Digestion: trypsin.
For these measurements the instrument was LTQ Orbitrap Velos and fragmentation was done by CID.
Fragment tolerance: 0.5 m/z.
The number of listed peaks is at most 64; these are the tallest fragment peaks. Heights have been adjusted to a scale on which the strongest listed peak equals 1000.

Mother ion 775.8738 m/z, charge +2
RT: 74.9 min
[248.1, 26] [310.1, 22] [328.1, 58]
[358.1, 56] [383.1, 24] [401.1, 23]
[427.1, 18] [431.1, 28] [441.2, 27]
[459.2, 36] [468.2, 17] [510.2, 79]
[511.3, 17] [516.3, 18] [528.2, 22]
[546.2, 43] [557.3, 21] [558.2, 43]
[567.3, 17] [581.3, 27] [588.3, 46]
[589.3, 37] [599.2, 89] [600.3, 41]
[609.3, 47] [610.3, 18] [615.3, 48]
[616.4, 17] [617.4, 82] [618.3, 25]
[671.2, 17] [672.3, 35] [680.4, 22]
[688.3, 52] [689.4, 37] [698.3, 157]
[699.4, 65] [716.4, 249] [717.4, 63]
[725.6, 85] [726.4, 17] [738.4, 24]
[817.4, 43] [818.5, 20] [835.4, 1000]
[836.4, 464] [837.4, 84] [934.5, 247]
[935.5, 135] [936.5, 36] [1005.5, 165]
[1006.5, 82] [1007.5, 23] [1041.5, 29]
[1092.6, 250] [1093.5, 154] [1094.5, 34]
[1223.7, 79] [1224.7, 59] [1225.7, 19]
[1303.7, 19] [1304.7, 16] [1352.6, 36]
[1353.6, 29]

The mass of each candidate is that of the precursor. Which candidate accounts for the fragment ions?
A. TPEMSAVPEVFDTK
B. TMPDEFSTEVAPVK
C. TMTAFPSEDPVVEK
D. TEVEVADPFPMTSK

A - TPEMSAVPEVFDTK. b and y ions matched to peaks: 19 for A, 1 for B, 2 for C and 4 for D.

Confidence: 99%
Peak annotations: 248.1 [y2]; 510.2 [y4]; 609.3 [y5]; 738.4 [y6]; 835.4 [y7]; 934.5 [y8]; 1005.5 [y9]; 1092.6 [y10]; 1223.7 [y11]; 1352.6 [y12]; 725.6 [y13 2+]; 328.1 [b3]; 459.2 [b4]; 546.2 [b5]; 617.4 [b6]; 716.4 [b7]; 1041.5 [b10]; 1303.7 [b12]; 817.4 [y7-H2O]; 310.1 [b3-H2O]; 441.2 [b4-H2O]; 528.2 [b5-H2O]; 599.2 [b6-H2O]; 698.3 [b7-H2O]; 431.1 [a4]; 688.3 [a7]; 511.3 [y4 iso1]; 600.3 [b6-H2O iso1]; 610.3 [y5 iso1]; 618.3 [b6 iso1]; 699.4 [b7-H2O iso1]; 717.4 [b7 iso1]; 818.5 [y7-H2O iso1]; 836.4 [y7 iso1]; 935.5 [y8 iso1]; 1006.5 [y9 iso1]; 1093.5 [y10 iso1]; 1224.7 [y11 iso1]; 1304.7 [b12 iso1]; 1353.6 [y12 iso1]